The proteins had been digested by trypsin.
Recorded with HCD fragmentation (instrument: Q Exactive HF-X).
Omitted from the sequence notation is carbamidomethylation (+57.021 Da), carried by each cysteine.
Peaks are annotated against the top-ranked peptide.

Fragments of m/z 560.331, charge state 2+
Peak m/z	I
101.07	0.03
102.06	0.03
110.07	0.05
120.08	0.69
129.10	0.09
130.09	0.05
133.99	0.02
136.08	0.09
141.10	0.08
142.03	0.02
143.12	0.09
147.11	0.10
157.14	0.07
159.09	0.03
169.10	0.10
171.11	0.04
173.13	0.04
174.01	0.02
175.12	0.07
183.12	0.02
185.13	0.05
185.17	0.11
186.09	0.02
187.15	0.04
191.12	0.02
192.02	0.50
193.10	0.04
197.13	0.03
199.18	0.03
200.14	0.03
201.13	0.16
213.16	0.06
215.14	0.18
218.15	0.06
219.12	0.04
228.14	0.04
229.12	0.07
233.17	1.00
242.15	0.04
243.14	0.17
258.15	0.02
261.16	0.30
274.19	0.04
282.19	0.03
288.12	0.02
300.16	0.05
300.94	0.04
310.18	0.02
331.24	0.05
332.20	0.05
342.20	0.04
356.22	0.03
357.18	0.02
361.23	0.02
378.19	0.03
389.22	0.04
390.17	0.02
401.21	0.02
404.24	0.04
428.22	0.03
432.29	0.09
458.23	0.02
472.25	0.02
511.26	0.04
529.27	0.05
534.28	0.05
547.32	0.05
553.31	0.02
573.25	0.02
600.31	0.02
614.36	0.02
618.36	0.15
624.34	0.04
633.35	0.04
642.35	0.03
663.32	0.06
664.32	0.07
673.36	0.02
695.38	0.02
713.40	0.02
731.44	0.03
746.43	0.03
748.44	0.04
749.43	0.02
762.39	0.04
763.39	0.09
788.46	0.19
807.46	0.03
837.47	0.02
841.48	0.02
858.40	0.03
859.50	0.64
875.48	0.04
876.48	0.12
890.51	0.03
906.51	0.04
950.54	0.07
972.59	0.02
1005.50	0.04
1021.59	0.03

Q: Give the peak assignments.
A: [(147.11, "y1 +K"), (218.15, "y2 +A"), (331.24, "y3 +L"), (432.29, "y4 +T"), (547.32, "y5 +D"), (618.36, "y6 +A"), (731.44, "y7 +I"), (788.46, "y8 +G"), (859.50, "y9 +A"), (972.59, "y10 +I"), (261.16, "b2 +FI"), (332.20, "b3 +A"), (389.22, "b4 +G"), (129.10, "y1-H2O"), (130.09, "y1-NH3"), (200.14, "y2-H2O"), (201.13, "y2-NH3"), (841.48, "y9-H2O"), (233.17, "a2"), (361.23, "a4"), (143.12, "internal GI-CO"), (157.14, "internal IA-CO"), (171.11, "internal GI"), (185.13, "internal IA"), (187.15, "internal TL-CO"), (197.13, "internal TL-H2O"), (215.14, "internal TL"), (242.15, "internal IAG"), (288.12, "internal ADT"), (300.16, "internal IAD"), (357.18, "internal GIAD"), (401.21, "internal IADT"), (120.08, "imm(F)")]

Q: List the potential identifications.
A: FIAGIADTLAK
Match confidence: confident

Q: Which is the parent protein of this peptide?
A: Oxidoreductase (CNY62_09315, A0A1D2LFT8, Brochothrix thermosphacta), residues 167 to 177 (not unique: other genes encoding it, 1).

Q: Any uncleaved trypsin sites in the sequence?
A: There are none.